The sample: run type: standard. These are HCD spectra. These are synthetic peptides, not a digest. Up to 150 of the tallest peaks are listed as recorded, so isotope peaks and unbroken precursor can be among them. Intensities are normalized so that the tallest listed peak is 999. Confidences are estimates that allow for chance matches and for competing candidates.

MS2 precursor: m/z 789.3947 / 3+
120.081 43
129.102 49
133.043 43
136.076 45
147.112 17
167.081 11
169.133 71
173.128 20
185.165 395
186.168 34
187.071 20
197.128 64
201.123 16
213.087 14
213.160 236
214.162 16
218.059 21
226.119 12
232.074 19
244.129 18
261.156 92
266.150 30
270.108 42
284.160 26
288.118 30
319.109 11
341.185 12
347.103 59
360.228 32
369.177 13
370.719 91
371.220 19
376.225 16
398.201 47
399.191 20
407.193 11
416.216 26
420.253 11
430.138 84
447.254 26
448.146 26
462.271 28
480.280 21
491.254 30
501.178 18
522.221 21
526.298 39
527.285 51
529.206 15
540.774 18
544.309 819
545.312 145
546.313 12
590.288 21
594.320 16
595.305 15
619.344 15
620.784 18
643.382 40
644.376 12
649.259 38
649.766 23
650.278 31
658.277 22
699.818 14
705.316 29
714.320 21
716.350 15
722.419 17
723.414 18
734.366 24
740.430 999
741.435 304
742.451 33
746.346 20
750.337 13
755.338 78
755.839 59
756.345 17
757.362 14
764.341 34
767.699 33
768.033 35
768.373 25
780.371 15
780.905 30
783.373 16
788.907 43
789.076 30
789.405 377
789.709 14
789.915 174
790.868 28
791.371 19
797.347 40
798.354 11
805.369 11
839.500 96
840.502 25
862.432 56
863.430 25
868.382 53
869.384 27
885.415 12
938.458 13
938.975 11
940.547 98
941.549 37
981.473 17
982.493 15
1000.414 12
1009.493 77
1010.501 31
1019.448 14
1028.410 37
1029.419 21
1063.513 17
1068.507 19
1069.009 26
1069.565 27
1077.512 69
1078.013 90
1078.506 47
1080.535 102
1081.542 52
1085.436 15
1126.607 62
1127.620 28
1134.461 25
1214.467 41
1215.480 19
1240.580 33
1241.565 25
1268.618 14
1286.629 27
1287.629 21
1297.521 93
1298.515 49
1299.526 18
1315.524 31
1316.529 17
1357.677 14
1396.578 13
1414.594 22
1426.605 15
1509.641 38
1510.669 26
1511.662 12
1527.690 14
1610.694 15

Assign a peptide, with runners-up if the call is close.
VIYDKDQFAC[+57.0215]GETVPVPSVNK
Reliability: 99%

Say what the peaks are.
ion	m/z
imm. F	120.08
y1-H2O	129.10
imm. C(cam)	133.04
imm. Y	136.08
y1	147.11
VP-CO internal	169.13
TV-CO internal	173.13
a2	185.17
a2 13C	186.17
GE internal	187.07
VP internal	197.13
TV internal	201.12
b2	213.16
b2 13C	214.16
C[+57.0215]G internal	218.06
AC[+57.0215] internal	232.07
y2-NH3	244.13
y2	261.16
VPS-H2O internal	266.15
GET-H2O internal	270.11
VPS internal	284.16
GET internal	288.12
C[+57.0215]GE internal	347.10
y3	360.23
y7++	370.72
y7++ 13C	371.22
b3	376.23
PSVN internal	398.20
YDK internal	407.19
y8++	420.25
y4	447.25
C[+57.0215]GET internal	448.15
y9-NH3++	462.27
PVPSV internal	480.28
b4	491.25
YDKD internal	522.22
y5-H2O	526.30
y5-NH3	527.29
b9++	540.77
y5	544.31
y5 13C	545.31
y5 13C2	546.31
PVPSVN internal	594.32
b5	619.34
b10++	620.78
y6	643.38
b12-NH3++	705.32
b6-H2O	716.35
y7-H2O	722.42
y7-NH3	723.41
b6	734.37
y7	740.43
y7 13C	741.44
b13-H2O++	755.34
b13-H2O++ 13C	755.84
b13-H2O++ 13C2	756.35
b13++	764.34
b14-NH3++	805.37
y8	839.50
y8 13C	840.50
b7	862.43
b7 13C	863.43
y17++	938.46
y9	940.55
y9 13C	941.55
b8	1009.49
b8 13C	1010.50
b9-NH3	1063.51
y19-H2O++	1068.51
y19-H2O++ 13C	1069.01
y19++	1077.51
y19++ 13C	1078.01
y19++ 13C2	1078.51
b9	1080.54
b9 13C	1081.54
y11	1126.61
b10	1240.58
y12-H2O	1268.62
y12	1286.63
y12 13C	1287.63
y13	1357.68
b12	1426.61
b13-H2O	1509.64
b13-NH3	1510.67
b13-NH3 13C	1511.66
b13	1527.69

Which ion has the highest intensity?
The ion observed at m/z 740.430 is y7. It represents the last 7 residues (PVPSVNK), charge 1+.

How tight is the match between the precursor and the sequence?
From the calculated m/z, 789.3947, an error of -0.1 ppm follows.